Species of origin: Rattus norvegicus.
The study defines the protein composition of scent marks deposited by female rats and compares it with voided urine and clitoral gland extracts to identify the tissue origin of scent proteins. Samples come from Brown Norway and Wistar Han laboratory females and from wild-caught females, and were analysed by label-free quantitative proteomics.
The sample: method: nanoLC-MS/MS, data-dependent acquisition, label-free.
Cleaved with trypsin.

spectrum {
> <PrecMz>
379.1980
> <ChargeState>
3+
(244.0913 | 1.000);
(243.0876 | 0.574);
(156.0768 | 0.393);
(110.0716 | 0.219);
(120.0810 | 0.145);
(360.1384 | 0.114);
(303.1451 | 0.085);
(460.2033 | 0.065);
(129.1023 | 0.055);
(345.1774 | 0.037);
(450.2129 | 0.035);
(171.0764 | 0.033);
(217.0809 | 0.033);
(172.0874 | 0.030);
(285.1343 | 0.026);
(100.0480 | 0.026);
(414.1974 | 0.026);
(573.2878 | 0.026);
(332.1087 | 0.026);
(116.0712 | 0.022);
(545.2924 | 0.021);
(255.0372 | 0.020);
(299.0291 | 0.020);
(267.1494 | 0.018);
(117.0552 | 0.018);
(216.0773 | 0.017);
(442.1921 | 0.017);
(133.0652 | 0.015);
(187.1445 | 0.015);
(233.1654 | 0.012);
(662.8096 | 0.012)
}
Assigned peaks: 156.08 (y1+ +H), 303.15 (y2+ +F), 450.21 (y3+ +F), 345.18 (b3+ +KTD), 460.20 (b4+ +D), 573.29 (b5+ +I), 285.13 (y2-H2O+), 442.19 (b4-H2O+), 545.29 (a5+), 332.11 (int. TDD), 110.07 (Imm-H), 120.08 (Imm-F)
Proposed peptides: {"KTDDIIFFH": 0.99}
Chemical formula: C54H78N12O15
Intensity explained: 35%
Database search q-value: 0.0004
From protein: Odorant-binding protein (Obp1f, P08937)
Protein positions: 109-117
Neutral mass: 1134.572 Da
Specificity: one end was not made by the enzyme
Order not fixed by the main ion series: K1-D3